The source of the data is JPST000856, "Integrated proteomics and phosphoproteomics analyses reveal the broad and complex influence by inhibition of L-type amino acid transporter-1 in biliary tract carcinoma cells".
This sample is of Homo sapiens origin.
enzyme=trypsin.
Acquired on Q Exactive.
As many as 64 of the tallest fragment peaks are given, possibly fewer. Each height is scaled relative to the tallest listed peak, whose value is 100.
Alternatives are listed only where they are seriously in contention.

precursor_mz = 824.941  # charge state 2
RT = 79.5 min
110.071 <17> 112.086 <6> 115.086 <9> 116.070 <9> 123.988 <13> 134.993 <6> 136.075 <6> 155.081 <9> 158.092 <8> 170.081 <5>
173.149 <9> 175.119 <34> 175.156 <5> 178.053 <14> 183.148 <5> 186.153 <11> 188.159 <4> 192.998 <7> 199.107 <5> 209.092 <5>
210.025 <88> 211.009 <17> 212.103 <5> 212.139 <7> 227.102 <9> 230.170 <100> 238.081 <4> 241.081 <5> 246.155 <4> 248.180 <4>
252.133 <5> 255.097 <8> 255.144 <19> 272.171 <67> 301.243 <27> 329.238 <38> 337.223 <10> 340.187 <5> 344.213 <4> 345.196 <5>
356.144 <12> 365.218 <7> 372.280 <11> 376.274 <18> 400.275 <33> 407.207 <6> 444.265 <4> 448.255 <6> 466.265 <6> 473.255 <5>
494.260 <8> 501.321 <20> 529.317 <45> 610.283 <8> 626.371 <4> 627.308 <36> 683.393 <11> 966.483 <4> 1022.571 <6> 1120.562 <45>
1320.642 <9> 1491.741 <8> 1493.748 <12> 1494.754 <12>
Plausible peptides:
- (tmt)-VAQ(deam)PGPLEPEEPR (99%)
Calculated mass: 1647.8671 Da
Matched intensity: 62%
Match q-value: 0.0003
Species: Homo sapiens
Annotation:
112.086,imm(R-NH3)
155.081,int PG
158.092,y(1)-NH3
175.119,y(1)
199.107,int Q(deam)P-CO
227.102,int Q(deam)P
230.170,cleaved tag
252.133,int PGP
255.144,y(2)-NH3
272.171,y(2)
301.243,a(1)
329.238,b(1)
340.187,int PLE
356.144,int EPE
365.218,int PGPL
372.280,a(2)
400.275,b(2)
494.260,int PGPLE
501.321,a(3)
529.317,b(3)
610.283,y(5)-NH3
626.371,b(4)
627.308,y(5)
683.393,b(5)
966.483,y(8)
1022.571,b(8)
1120.562,y(10)
1320.642,y(12)